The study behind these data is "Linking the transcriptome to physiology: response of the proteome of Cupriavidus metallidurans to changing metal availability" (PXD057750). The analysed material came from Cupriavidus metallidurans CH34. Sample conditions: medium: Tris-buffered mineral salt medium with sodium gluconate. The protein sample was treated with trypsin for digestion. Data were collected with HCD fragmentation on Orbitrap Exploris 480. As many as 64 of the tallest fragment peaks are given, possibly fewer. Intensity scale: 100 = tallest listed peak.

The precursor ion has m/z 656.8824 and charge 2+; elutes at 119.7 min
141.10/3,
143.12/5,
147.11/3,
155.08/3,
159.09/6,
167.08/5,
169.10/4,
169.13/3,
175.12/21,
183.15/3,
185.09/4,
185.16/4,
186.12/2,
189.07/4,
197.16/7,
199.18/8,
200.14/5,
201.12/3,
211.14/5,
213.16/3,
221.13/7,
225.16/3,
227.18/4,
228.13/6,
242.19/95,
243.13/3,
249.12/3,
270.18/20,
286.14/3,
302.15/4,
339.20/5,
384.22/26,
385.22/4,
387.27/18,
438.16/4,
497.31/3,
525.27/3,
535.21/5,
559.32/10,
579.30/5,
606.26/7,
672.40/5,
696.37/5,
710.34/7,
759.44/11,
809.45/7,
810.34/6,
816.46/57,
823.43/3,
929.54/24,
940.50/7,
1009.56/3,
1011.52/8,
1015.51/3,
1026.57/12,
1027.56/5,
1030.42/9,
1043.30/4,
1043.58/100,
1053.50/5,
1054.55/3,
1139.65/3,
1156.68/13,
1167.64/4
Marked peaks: y1 175.12, y3 387.27, y5 559.32, y6 672.40, y7 759.44, y8 816.46, y9 929.54, y10 1043.58, y11 1156.68, b2 270.18, b3 384.22, b4 497.31, y10-NH3 1026.57, y11-NH3 1139.65, a2 242.19, int IV-CO 185.16, int IN-CO 200.14, int SL 201.12, int IV 213.16, int IN 228.13, int LGD 286.14
Candidates, best first:
* (cam)-VINLGSLGDIVR (confidence 80%)
Precursor neutral mass: 1311.750 Da